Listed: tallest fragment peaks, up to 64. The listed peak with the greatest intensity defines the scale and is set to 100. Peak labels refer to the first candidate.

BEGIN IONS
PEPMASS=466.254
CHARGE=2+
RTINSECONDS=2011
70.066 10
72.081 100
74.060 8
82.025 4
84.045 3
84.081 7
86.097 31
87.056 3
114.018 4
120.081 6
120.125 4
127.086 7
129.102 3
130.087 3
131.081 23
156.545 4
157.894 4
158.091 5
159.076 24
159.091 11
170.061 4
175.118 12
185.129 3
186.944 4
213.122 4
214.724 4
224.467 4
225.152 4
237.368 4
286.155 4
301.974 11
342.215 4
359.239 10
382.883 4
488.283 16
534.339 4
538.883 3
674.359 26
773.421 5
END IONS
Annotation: y1 (175.12); y3 (359.24); y4 (488.28); y5 (674.36); y6 (773.42); b2 (159.08); y1-NH3 (158.09); y3-NH3 (342.22); a2 (131.08); internal AL (185.13); internal VW (286.16); imm(V) (72.08); imm(E-H2O) (84.05); imm(L/I) (86.10); imm(W) (159.09)
Ranking:
* SAVWEALR (prob. 98%)
Elemental formula: C42H66N12O12
Bonds covered: 5 of 7
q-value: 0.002
Residues the ladder does not order: S1-A2, A6-L7

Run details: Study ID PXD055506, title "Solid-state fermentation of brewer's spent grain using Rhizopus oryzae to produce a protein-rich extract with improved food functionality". Organisms in this study: Hordeum vulgare and Rhizopus arrhizus. Sample conditions: treatment: solid-state fermentation with Rhizopus oryzae. Digestion was done with trypsin. Which instrument and fragmentation? Q Exactive HF and HCD.